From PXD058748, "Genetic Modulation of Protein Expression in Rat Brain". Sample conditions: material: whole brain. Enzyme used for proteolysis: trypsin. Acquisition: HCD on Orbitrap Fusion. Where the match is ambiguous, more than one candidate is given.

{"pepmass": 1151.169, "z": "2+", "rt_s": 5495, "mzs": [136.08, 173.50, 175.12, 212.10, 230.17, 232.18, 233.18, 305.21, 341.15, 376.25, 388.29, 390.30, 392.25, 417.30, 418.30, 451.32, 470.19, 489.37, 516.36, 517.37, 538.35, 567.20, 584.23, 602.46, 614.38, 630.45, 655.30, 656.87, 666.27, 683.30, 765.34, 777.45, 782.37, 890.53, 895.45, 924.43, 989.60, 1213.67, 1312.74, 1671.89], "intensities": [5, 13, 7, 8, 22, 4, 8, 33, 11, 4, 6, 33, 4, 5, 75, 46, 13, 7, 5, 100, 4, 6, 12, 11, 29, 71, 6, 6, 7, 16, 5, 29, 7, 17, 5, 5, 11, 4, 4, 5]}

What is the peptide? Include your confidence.
(tmtpro)-IVIPNEENVVIYYK(tmtpro)
Match confidence: 0.99

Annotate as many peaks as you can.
[(517.37, "b2"), (418.30, "b1"), (630.45, "b3"), (451.32, "y1"), (390.30, "a1"), (305.21, "intact tag"), (777.45, "y3"), (614.38, "y2"), (890.53, "y4"), (683.30, "int(PNEENV)"), (470.19, "int(PNEE)"), (584.23, "int(PNEEN)"), (989.60, "y5"), (602.46, "a3"), (341.15, "int(PNE)"), (212.10, "int(PN)"), (489.37, "a2"), (136.08, "imm Y"), (1671.89, "y11"), (1312.74, "b9"), (1213.67, "b8")]